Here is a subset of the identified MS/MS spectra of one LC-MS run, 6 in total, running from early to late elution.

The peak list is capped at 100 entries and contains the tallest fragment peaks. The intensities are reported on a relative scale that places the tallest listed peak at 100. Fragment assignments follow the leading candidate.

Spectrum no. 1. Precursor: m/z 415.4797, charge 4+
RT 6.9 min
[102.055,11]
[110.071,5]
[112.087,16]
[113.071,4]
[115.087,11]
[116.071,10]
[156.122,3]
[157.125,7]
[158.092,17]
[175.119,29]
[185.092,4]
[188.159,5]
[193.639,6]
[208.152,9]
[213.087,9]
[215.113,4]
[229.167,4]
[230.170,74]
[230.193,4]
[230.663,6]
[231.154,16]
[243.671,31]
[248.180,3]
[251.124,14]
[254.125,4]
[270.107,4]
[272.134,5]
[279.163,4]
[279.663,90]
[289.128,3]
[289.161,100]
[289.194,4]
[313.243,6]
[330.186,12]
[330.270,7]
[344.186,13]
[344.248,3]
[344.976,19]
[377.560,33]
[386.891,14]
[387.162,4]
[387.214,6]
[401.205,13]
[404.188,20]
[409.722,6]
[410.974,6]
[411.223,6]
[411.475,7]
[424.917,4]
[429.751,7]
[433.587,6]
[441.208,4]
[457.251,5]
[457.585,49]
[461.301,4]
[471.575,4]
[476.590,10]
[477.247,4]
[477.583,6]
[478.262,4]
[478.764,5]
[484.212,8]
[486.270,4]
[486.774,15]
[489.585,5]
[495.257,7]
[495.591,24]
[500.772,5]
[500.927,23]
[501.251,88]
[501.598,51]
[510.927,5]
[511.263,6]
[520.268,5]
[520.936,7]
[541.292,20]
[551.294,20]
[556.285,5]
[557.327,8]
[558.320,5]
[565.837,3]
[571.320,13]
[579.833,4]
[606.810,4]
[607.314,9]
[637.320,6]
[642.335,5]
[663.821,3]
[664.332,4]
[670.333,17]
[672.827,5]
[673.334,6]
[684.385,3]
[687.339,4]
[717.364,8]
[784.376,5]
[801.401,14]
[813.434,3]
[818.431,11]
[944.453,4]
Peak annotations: 175.119 is y1 | 289.161 is y3 | 404.188 is y4 | 251.124 is y5^2 | 429.751 is y6^2 | 486.774 is y7^2 | 551.294 is y8^2 | 637.320 is y10^2 | 193.639 is b1^2 | 558.320 is b3 | 279.663 is b3^2 | 344.186 is b4^2 | 801.401 is b5 | 401.205 is b5^2 | 579.833 is b6^2 | 386.891 is b6^3 | 457.585 is b8^3 | 476.590 is b9^3 | 158.092 is y1-17 | 215.113 is y2-17 | 272.134 is y3-17 | 387.162 is y4-17 | 484.212 is y5-17 | 478.262 is y7-17^2 | 541.292 is b3-17 | 670.333 is b4-17 | 784.376 is b5-17 | 571.320 is b6-17^2 | 410.974 is precursor-18^4 | 411.223 is precursor-17^4 | 185.092 is int. PD-28 | 213.087 is int. PD | 270.107 is int. PDG | 684.385 is int. NK[+229.1629]PD | 102.055 is imm(E) | 112.087 is imm(R-17) | 230.170 is intact tag | 411.475 is precursor-17^4+i
Rank 1: [+229.1629]-RGDENK[+229.1629]PDGGR
Conf.: firm
Modified residues: a TMT 6/10/11-plex tag on the N-terminus and a TMT 6/10/11-plex tag on K6
Molecular formula: C62[13C]8H117N21[15N]2O23
Calculated mass: 1657.8902 Da
Intensity explained: 54%
From protein: Eukaryotic translation initiation factor 4B (EIF4B, A0A8V0ZQ22)
Order not fixed by the main ion series: G2-D3

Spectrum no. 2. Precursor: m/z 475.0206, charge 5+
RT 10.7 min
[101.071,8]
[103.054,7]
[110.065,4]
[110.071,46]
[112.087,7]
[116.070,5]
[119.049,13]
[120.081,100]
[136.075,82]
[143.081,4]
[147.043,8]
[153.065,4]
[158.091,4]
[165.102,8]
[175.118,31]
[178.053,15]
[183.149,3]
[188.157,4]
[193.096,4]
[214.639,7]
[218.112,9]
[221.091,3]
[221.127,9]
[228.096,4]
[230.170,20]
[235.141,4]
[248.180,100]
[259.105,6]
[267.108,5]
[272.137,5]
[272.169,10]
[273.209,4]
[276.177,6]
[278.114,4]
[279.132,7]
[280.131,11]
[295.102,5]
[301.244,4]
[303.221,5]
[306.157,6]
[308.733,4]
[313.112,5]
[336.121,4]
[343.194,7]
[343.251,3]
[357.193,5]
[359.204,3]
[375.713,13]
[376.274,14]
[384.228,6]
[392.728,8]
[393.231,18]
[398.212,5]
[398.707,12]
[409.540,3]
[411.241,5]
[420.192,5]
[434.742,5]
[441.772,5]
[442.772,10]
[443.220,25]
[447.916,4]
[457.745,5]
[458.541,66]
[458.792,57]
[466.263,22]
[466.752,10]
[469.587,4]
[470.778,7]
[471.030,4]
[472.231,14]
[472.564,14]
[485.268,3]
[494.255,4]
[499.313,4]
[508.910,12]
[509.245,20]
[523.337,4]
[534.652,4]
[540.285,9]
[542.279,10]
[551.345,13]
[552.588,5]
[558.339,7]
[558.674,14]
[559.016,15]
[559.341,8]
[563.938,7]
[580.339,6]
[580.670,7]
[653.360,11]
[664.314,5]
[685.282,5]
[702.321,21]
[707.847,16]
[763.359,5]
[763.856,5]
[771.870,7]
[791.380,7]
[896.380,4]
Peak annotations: 175.118 is y1 | 306.157 is y2 | 443.220 is y3 | 542.279 is y4 | 702.321 is y5 | 420.192 is y6^2 | 896.380 is y7 | 393.231 is b1 | 158.091 is y1-17 | 685.282 is y5-17 | 101.071 is imm(Q) | 110.071 is imm(H) | 112.087 is imm(R-17) | 120.081 is imm(F) | 136.075 is imm(Y) | 230.170 is intact tag
Rank 1: [+229.1629]-YGDGTSTFQSTTGHC[+57.0215]VHMR
Conf.: good
Modified residues: a TMT 6/10/11-plex tag on the N-terminus and carbamidomethylation on C15
Molecular formula: C96[13C]4H152N29[15N]O33S2
Calculated mass: 2370.0684 Da
Intensity explained: 33%
Order not fixed by the main ion series: G2-T12

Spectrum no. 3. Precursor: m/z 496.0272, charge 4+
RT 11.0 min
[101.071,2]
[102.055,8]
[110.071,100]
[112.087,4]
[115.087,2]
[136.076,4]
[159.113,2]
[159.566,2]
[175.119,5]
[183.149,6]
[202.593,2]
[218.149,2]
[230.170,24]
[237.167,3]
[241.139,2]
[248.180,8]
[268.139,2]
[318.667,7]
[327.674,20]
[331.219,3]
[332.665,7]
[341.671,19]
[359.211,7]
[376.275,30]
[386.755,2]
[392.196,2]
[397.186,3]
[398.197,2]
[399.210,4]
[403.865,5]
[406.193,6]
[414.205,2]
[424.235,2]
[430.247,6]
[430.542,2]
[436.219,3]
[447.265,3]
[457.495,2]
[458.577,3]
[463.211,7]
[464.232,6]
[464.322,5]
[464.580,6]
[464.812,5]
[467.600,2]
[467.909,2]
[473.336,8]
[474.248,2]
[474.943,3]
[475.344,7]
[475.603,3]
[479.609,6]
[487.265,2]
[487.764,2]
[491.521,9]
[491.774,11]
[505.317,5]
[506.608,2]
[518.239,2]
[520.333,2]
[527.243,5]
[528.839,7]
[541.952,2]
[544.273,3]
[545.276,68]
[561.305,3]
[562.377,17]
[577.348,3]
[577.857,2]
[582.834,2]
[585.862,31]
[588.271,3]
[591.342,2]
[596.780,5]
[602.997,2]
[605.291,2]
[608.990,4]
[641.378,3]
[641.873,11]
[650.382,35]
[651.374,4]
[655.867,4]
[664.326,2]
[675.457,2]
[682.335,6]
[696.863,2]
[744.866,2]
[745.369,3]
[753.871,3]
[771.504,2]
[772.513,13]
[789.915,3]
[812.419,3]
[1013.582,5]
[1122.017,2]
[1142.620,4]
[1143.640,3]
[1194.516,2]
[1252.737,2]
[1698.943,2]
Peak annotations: 376.275 is y1 | 475.344 is y2 | 562.377 is y3 | 675.457 is y4 | 772.513 is y5 | 386.755 is y5^2 | 464.812 is y6^2 | 528.839 is y7^2 | 585.862 is y8^2 | 650.382 is y9^2 | 479.609 is y10^3 | 359.211 is b1 | 430.247 is b2 | 545.276 is b3 | 682.335 is b4 | 341.671 is b4^2 | 406.193 is b5^2 | 463.211 is b6^2 | 527.243 is b7^2 | 605.291 is b8^2 | 403.865 is b8^3 | 436.219 is b9^3 | 753.871 is b11^2 | 520.333 is y7-17^2 | 577.348 is y8-17^2 | 641.378 is y9-18^2 | 641.873 is y9-17^2 | 664.326 is b4-18 | 332.665 is b4-18^2 | 397.186 is b5-18^2 | 518.239 is b7-18^2 | 596.780 is b8-17^2 | 744.866 is b11-18^2 | 745.369 is b11-17^2 | 331.219 is a1 | 491.521 is precursor-18^4 | 491.774 is precursor-17^4 | 399.210 is int. NQR | 101.071 is imm(Q) | 102.055 is imm(E) | 110.071 is imm(H) | 112.087 is imm(R-17) | 230.170 is intact tag
Rank 1: [+229.1629]-EADHENQRPISVK[+229.1629]
Conf.: firm
Modified residues: a TMT 6/10/11-plex tag on the N-terminus and a TMT 6/10/11-plex tag on K13
Molecular formula: C79[13C]8H143N23[15N]2O27
Calculated mass: 1980.0794 Da
Intensity explained: 72%
From protein: Transport and Golgi organization protein 1 homolog (MIA3, A0A8V0YZN6)
Order not fixed by the main ion series: none

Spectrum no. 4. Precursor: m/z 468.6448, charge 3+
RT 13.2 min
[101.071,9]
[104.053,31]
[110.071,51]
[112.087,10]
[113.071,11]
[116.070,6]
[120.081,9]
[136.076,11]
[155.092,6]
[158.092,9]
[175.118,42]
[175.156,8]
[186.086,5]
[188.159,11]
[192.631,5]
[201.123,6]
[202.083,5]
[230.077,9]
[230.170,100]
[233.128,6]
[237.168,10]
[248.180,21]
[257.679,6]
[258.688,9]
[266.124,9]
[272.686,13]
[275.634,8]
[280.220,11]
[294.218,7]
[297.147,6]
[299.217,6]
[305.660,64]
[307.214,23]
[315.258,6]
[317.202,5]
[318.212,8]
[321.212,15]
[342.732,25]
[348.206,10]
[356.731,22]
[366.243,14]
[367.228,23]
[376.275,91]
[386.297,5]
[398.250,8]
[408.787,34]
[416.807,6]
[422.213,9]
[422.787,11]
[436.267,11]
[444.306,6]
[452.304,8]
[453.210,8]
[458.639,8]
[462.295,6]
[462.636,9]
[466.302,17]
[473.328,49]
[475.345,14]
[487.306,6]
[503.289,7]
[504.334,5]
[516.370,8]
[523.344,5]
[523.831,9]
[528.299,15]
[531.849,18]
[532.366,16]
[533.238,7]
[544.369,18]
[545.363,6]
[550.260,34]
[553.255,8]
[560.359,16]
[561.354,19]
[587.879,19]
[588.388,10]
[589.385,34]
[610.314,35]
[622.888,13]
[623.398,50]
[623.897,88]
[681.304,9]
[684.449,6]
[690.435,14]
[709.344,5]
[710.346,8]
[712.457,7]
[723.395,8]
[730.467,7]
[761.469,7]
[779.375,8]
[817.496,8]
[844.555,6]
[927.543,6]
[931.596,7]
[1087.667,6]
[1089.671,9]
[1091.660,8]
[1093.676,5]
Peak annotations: 376.275 is y1 | 473.328 is y2 | 237.168 is y2^2 | 560.359 is y3 | 730.467 is y5 | 817.496 is y6 | 294.218 is b1^2 | 366.243 is b3^2 | 422.787 is b4^2 | 931.596 is b5 | 466.302 is b5^2 | 712.457 is y5-18 | 356.731 is y5-18^2 | 462.636 is precursor-18^3 | 230.170 is intact tag
Rank 1: [+229.1629]-K[+229.1629]SGISPK[+229.1629]
Conf.: firm
Modified residues: a TMT 6/10/11-plex tag on the N-terminus, a TMT 6/10/11-plex tag on K1 and a TMT 6/10/11-plex tag on K7
Molecular formula: C55[13C]12H117N12[15N]3O16
Calculated mass: 1402.9116 Da
Intensity explained: 24%
From protein: Protein polybromo-1 (PBRM1, Q90941)
Order not fixed by the main ion series: none

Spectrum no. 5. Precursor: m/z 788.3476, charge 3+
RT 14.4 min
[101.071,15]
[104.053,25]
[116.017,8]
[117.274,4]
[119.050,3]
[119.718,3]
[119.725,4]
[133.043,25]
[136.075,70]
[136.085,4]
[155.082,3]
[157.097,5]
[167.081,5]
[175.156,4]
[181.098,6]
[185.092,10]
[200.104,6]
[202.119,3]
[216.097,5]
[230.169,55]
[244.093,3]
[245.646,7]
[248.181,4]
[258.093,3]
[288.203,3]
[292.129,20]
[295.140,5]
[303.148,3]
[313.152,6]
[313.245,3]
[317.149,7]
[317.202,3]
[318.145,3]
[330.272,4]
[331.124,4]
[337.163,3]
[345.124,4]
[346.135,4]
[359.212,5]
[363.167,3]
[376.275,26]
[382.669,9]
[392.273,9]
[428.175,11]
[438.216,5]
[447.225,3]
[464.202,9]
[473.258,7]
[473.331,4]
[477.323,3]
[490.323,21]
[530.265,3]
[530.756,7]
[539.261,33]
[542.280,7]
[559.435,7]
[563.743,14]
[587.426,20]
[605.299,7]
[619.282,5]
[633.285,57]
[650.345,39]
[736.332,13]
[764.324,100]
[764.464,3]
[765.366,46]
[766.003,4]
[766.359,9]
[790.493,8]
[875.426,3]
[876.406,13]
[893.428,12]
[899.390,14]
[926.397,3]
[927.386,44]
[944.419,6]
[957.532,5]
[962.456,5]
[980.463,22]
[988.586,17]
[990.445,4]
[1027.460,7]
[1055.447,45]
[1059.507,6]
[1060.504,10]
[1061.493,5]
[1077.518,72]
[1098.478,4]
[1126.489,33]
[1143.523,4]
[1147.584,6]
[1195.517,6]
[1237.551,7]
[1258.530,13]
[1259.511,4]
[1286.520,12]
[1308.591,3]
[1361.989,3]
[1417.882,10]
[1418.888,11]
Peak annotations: 376.275 is y1 | 490.323 is y2 | 650.345 is y3 | 765.366 is y4 | 893.428 is y5 | 447.225 is y5^2 | 980.463 is y6 | 1077.518 is y7 | 539.261 is y7^2 | 1237.551 is y8 | 619.282 is y8^2 | 1308.591 is y9 | 359.212 is b1 | 473.258 is b2 | 633.285 is b3 | 764.324 is b4 | 927.386 is b5 | 1055.447 is b6 | 1126.489 is b7 | 1286.520 is b8 | 875.426 is y5-18 | 876.406 is y5-17 | 438.216 is y5-18^2 | 962.456 is y6-18 | 1059.507 is y7-18 | 1060.504 is y7-17 | 530.265 is y7-18^2 | 530.756 is y7-17^2 | 605.299 is a3 | 736.332 is a4 | 899.390 is a5 | 157.097 is int. PS-28 | 167.081 is int. PS-18 | 185.092 is int. PS | 200.104 is int. QA | 216.097 is int. SQ | 244.093 is int. QD | 292.129 is int. YQ | 295.140 is int. PSQ-18 | 313.152 is int. PSQ | 331.124 is int. SQD | 345.124 is int. C[+57.0215]PS | 363.167 is int. YQA | 428.175 is int. PSQD | 101.071 is imm(Q) | 104.053 is imm(M) | 133.043 is imm(C(cam)) | 136.075 is imm(Y) | 230.169 is intact tag
Rank 1: [+229.1629]-ENC[+57.0215]MYQAC[+57.0215]PSQDC[+57.0215]NK[+229.1629]
Conf.: firm
Modified residues: a TMT 6/10/11-plex tag on the N-terminus, carbamidomethylation on C3, carbamidomethylation on C8, carbamidomethylation on C13 and a TMT 6/10/11-plex tag on K15
Molecular formula: C89[13C]8H153N25[15N]2O33S4
Calculated mass: 2362.0216 Da
Intensity explained: 76%
From protein: Replication protein A 70 kDa DNA-binding subunit (RPA1, Q5ZJJ2)
Order not fixed by the main ion series: none

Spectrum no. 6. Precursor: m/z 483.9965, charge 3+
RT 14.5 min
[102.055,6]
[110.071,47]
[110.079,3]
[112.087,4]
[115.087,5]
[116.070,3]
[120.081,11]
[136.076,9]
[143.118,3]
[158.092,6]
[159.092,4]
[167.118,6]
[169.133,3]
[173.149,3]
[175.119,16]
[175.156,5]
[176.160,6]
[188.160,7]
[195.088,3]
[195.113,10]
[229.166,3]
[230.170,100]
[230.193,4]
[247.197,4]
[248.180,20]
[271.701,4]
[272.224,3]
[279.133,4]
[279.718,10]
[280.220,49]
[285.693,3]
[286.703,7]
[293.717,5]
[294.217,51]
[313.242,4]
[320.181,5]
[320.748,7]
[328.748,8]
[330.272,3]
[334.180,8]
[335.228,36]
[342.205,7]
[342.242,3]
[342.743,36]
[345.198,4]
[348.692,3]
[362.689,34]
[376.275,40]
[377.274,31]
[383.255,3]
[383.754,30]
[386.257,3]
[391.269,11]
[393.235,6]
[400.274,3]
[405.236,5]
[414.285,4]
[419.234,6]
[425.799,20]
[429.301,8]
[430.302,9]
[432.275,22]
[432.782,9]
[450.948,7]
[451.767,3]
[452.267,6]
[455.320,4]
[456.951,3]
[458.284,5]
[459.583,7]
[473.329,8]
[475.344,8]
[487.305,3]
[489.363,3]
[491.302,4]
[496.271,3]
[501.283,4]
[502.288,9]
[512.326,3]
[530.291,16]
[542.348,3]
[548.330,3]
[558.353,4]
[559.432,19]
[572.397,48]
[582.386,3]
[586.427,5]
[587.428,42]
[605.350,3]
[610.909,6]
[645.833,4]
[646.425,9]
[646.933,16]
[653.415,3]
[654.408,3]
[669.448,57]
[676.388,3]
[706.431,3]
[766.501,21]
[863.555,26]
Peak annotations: 376.275 is y1 | 475.344 is y2 | 572.397 is y3 | 286.703 is y3^2 | 669.448 is y4 | 335.228 is y4^2 | 766.501 is y5 | 383.754 is y5^2 | 863.555 is y6 | 587.428 is b1 | 294.217 is b1^2 | 342.743 is b2^2 | 391.269 is b3^2 | 559.432 is a1 | 230.170 is intact tag
Rank 1: [+229.1629]-K[+229.1629]PPPPVK[+229.1629]
Conf.: firm
Modified residues: a TMT 6/10/11-plex tag on the N-terminus, a TMT 6/10/11-plex tag on K1 and a TMT 6/10/11-plex tag on K7
Molecular formula: C61[13C]12H123N12[15N]3O14
Calculated mass: 1448.9688 Da
Intensity explained: 46%
Order not fixed by the main ion series: none

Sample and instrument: The sample under study is from Gallus gallus. Conditions of this sample: strain: specific-pathogen-free chicken; material: bursa of Fabricius; fraction: 5. The proteins had been digested by trypsin. The peptide ions were fragmented by HCD; the mass spectrometer was Q Exactive Plus.